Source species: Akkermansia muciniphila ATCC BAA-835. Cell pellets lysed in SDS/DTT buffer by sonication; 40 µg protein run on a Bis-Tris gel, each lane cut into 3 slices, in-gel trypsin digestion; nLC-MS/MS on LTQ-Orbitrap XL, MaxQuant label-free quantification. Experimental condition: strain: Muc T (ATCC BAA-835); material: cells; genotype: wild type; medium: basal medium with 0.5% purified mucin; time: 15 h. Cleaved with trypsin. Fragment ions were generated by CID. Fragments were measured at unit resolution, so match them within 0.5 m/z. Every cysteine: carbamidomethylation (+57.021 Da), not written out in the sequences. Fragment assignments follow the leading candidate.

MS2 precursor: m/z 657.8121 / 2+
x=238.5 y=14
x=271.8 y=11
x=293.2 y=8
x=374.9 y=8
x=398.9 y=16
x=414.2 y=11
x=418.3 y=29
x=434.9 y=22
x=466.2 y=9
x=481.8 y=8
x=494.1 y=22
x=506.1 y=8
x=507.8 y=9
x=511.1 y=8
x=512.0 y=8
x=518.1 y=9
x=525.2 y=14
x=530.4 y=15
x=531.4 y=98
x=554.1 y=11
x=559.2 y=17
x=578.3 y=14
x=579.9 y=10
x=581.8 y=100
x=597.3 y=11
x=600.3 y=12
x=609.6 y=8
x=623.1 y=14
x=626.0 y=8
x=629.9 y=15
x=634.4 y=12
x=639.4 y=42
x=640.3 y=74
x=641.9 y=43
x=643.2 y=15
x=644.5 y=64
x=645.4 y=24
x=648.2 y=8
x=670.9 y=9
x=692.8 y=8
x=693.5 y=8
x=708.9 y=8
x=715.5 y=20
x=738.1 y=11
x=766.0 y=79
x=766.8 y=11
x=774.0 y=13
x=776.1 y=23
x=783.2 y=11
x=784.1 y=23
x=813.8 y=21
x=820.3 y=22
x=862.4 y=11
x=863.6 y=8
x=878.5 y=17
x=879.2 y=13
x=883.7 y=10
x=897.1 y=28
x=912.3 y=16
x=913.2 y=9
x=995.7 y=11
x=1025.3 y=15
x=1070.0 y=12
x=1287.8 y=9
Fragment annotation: y3 (418.3), y4 (531.4), y5 (644.5), y6 (715.5), y7 (862.4), b4 (600.3), b7-H2O (879.2), b8 or y8 (1025.3), y5 13C (645.4)
Candidates: {"ECYFAILQDR": 0.99}
Calculated mass: 1313.6074 Da
Precursor mass error: +1.7 ppm
Protein: Succinate--CoA ligase [ADP-forming] subunit beta (sucC, B2UMH5)
Residues: 114-123
Species: Akkermansia muciniphila
Precursor neutral mass: 1313.610 Da
Stretches of unproven order: E1-Y3, Q8-R10